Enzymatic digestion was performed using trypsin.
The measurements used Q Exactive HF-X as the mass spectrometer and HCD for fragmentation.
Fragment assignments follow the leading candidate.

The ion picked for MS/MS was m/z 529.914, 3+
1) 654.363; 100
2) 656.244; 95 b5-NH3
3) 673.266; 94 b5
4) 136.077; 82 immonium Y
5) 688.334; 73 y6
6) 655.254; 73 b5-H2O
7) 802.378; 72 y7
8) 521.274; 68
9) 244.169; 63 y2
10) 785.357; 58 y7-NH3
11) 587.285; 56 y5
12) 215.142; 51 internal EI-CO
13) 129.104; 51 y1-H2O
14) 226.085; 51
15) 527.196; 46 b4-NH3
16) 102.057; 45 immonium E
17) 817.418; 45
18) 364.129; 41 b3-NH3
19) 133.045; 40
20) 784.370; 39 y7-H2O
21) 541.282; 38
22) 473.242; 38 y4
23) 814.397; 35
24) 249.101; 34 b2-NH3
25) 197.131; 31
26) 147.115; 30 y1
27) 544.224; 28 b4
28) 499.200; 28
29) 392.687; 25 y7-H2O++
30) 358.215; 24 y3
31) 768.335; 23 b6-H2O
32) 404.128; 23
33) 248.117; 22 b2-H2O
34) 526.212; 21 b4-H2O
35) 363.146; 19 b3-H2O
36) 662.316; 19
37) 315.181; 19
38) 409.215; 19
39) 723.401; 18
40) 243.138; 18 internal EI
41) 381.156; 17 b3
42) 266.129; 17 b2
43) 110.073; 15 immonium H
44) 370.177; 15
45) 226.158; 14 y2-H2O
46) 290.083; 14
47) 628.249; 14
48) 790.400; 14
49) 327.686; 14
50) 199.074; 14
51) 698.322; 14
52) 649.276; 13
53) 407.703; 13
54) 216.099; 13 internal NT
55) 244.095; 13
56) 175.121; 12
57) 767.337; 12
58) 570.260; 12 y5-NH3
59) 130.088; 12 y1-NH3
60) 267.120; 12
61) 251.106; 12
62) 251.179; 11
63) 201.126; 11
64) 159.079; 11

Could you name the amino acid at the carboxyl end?
Lysine, K.

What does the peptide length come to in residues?
The peptide has 13 residues.

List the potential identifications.
QHDYEINTNDNPK
Match probability: 0.99

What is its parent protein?
D-3-phosphoglycerate dehydrogenase (KII88_03670, A0AB35FYQ2, Leuconostoc gelidum), residues 20 to 32.

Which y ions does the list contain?
y1, y2, y3, y4, y5, y6 and y7.

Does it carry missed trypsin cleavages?
None were missed.

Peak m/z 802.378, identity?
m/z 802.378 is due to y7, that is, the last 7 residues (NTNDNPK), charge 1+.